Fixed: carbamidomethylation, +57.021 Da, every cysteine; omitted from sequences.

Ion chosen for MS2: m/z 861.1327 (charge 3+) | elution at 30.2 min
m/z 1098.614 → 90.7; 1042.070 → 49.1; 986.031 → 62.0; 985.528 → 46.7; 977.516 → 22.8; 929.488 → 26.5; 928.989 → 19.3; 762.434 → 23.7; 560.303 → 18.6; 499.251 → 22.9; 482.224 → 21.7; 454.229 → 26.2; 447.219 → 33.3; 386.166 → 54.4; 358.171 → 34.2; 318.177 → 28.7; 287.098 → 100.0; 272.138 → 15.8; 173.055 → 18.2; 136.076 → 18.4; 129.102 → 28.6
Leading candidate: DGNVLIINVVERPSVSSIEIEGNK (strong, 90%)
Mods: none
Elemental formula: C111H189N31O39
Mass error: +0.1 ppm
Backbone bonds with an ion: 9 of 23
Neutral mass: 2580.376 Da
Order taken from the database: D1-G2, N8-E19, G22-K24
Explained peaks:
y1-H2O	129.102
b2	173.055
y5-NH3(2+)	272.138
b3	287.098
y3	318.177
a4	358.171
b4	386.166
y4	447.219
b5-NH3	482.224
b5	499.251
y5	560.303
y17(2+)	928.989
y17(2+) M+1	929.488
y18(2+)	985.528
y18(2+) M+1	986.031
y19(2+)	1042.070
y20(2+)	1098.614

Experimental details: Recorded for this sample: material: biological traces on historical clothing; extract: SDS-PAGE single band, trypsin digest. Peptides were generated by digestion with trypsin. Acquired on Orbitrap Astral.